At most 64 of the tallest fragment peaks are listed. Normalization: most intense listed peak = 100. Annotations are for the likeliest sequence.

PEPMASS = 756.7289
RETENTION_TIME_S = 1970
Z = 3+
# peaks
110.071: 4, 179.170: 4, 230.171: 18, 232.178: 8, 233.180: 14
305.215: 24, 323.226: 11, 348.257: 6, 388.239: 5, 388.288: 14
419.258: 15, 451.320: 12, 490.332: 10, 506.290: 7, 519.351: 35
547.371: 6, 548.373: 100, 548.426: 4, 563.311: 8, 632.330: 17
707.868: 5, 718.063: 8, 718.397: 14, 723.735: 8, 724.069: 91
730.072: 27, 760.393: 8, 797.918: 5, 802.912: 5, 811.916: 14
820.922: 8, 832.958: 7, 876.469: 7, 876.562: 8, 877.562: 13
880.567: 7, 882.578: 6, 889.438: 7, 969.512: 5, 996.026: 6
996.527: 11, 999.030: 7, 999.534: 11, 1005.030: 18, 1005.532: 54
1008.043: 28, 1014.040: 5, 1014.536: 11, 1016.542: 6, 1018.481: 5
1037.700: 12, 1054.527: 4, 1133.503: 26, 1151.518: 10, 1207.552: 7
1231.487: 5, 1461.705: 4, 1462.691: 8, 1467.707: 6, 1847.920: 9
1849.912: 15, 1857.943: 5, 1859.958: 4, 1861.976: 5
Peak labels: y1 +K[TMTpro] at 451.320, y2 +P at 548.373, y4 +GK[TMTpro] at 1037.700, y4^2 at 519.351, y11 at 1849.912, b1 +[TMTpro]-N at 419.258, b2 +S at 506.290, b3 +G at 563.311, b8 at 1231.487, y10-98^2 at 832.958, y11-98^2 at 876.469, b4-98 at 632.330, b5-98 at 760.393, b6-98 at 889.438, b7-98 at 1018.481, b8-98 at 1133.503, b10-98^2 at 811.916, prec-98^3 at 724.069, internal-GK[TMTpro] at 490.332, whole tag at 305.215
Sequences that fit: {"[TMTpro]-NSGS[Phospho]QEEDGK[TMTpro]PK[TMTpro]": "secure, 99%"}
Molecular formula: C74[13C]21H158N19[15N]6O35P
Calculated monoisotopic mass: 2267.1616 Da
Mass error: +1.4 ppm
Share of listed intensity explained: 50%
Bonds covered: 6 of 11
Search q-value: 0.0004
Source protein: Zinc finger CCCH domain-containing protein 8 (ZC3H8, Q8N5P1)
Residues the ladder does not order: S4-D8, G9-K10

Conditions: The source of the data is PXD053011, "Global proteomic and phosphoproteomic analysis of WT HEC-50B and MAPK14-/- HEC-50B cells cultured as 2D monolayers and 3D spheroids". The sample was obtained from Homo sapiens. The sample: strain: HEC-50B; material: cells; time: 12 days culture; extract: phosphopeptides (Fe-NTA enrichment); mixed conditions: wild type and MAPK14 knockout, 2D monolayer and 3D spheroid; fraction: 3. Digestion of the proteins employed trypsin. Mass spectrometer Orbitrap Exploris 480, fragmentation HCD.